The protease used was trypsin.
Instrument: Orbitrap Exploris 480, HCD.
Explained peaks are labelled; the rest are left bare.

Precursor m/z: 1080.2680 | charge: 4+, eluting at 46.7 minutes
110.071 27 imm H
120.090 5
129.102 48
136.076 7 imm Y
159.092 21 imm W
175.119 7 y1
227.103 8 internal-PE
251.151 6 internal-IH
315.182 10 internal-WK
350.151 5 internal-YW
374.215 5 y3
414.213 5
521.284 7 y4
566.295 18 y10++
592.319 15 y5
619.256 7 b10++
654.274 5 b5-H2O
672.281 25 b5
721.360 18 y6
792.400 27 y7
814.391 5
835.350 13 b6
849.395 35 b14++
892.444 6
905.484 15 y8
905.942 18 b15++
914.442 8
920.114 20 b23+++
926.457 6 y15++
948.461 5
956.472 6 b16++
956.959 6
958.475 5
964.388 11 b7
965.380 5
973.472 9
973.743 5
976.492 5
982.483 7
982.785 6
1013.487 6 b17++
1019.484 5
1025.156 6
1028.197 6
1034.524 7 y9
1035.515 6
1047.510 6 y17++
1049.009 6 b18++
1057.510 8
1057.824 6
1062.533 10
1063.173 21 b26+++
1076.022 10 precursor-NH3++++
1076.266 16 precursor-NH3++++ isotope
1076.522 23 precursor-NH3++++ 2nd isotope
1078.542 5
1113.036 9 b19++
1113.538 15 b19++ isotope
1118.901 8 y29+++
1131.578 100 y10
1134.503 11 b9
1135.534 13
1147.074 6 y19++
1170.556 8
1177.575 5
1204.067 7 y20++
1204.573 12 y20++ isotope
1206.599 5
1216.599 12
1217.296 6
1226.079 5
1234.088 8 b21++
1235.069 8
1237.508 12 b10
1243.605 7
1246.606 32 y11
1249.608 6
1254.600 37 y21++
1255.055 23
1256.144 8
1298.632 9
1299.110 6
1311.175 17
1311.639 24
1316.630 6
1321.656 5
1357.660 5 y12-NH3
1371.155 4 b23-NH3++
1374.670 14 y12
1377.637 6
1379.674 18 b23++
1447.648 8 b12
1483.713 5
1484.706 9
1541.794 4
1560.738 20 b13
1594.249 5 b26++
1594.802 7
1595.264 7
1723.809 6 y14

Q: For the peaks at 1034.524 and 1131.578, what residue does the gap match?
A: Observed difference: 97.054. Matching residue: proline (P). Residue mass: 97.053.

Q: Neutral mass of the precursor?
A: 4317.043 Da, calculated as (m/z − 1.00728) × 4.

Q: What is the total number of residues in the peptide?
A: Residue count: 36.

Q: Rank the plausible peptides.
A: (pyro)-QMWKDYEGICPIIHITNAQNQKYWQDPELAEAFQAR
Estimated confidence: 0.99